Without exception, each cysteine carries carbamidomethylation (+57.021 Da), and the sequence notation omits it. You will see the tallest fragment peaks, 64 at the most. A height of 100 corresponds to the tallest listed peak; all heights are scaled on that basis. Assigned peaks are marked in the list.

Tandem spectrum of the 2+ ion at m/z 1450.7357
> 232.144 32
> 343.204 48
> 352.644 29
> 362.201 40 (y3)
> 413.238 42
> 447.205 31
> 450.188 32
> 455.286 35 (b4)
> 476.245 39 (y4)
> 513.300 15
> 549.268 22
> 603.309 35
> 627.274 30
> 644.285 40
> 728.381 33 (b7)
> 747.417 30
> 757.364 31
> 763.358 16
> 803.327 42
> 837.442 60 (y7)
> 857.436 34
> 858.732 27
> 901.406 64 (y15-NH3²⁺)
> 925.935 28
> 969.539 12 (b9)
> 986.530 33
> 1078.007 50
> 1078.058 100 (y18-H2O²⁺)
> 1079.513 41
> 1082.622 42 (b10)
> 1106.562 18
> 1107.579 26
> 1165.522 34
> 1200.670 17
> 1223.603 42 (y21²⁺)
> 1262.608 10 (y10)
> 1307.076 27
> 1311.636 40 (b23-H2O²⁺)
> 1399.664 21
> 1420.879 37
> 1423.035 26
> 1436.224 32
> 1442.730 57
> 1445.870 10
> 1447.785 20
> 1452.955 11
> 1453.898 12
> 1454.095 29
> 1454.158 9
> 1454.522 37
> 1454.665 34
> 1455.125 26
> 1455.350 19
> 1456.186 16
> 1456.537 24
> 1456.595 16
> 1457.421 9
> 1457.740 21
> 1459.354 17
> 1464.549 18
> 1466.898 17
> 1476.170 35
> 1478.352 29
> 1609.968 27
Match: IVELDSAQIIPTKDDYDFFITNTNK
Chance of being right: 90%
Formula: C131H202N30O44
Precursor error: +2.7 ppm
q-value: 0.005
Protein: Lipoprotein (Cthe_1555, A3DFQ2)
Observed mass: 2899.457 Da
Order not shown by the fragments: I1-L4, D5-A7, Q8-I9, P11-D15, Y16-F18, F19-T21, T23-K25

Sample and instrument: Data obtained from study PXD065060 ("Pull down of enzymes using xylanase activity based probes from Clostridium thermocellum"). The sample analysed here came from Acetivibrio thermocellus DSM 2360. Conditions of this sample: strain: DSM 2360; material: secretome; medium: MTC medium with cellobiose. Proteolytic enzyme: trypsin. Spectra were acquired on timsTOF HT.